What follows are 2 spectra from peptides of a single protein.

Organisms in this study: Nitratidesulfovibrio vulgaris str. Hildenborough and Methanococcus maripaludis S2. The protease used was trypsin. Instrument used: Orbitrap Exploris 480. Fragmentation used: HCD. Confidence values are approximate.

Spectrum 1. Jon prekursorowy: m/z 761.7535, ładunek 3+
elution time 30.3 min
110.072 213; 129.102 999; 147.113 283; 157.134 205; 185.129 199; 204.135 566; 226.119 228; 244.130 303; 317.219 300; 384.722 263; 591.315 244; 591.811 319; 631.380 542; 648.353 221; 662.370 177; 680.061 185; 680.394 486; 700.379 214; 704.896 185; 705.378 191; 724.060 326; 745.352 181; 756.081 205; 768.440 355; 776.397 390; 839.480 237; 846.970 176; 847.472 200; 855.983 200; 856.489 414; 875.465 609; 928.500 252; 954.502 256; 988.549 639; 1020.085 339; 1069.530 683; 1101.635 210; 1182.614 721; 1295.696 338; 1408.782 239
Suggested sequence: IADKYNAVLILDDAHGTGVLGK, probability 99%
Ions assigned: Imm-H at 110.072, y1-H2O at 129.102, y1 at 147.113, a2 at 157.134, b2 at 185.129, y2 at 204.135, DK internal at 244.130, y3 at 317.219, y8²⁺ at 384.722, b5 at 591.315, y12²⁺ at 591.811, y7 at 631.380, y13²⁺ at 648.353, y20³⁺ at 700.379, y14²⁺ at 704.896, y21³⁺ at 724.060, precursor-NH3³⁺ at 756.081, y8 at 768.440, b7 at 776.397, y9 at 839.480, y17²⁺ at 846.970, a8 at 847.472, b8 at 875.465, y18²⁺ at 928.500, y10 at 954.502, b9 at 988.549, y11 at 1069.530, b10 at 1101.635, y12 at 1182.614, y13 at 1295.696, y14 at 1408.782

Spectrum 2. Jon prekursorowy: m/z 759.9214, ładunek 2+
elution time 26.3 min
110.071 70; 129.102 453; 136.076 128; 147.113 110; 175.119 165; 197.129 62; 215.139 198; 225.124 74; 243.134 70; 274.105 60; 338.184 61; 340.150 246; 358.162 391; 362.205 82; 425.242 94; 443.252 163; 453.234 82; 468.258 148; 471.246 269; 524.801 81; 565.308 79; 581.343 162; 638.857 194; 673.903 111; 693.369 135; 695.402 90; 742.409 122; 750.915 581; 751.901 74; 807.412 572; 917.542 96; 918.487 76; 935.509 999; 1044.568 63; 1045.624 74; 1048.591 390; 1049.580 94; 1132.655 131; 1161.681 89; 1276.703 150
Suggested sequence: ELDLIKNQNLYR, probability 99%
Ions assigned: Imm-Y at 136.076, y1 at 175.119, a2 at 215.139, b2-H2O at 225.124, b2 at 243.134, y2 at 338.184, b3-H2O at 340.150, b3 at 358.162, a4 at 443.252, b4-H2O at 453.234, y7²⁺ at 468.258, b4 at 471.246, y8²⁺ at 524.801, y4 at 565.308, y9²⁺ at 581.343, y10²⁺ at 638.857, y5 at 693.369, y11²⁺ at 695.402, precursor-H2O²⁺ at 750.915, y6 at 807.412, y7-NH3 at 918.487, y7 at 935.509, y8 at 1048.591, y9 at 1161.681, y10 at 1276.703

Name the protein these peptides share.
8-amino-7-oxononanoate synthase (bioF, Q6LWY0, Methanococcus maripaludis).

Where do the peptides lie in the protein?
ELDLIKNQNLYR (9-20), IADKYNAVLILDDAHGTGVLGK (180-201).

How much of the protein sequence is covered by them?
9% of the sequence (34 out of 370 residues).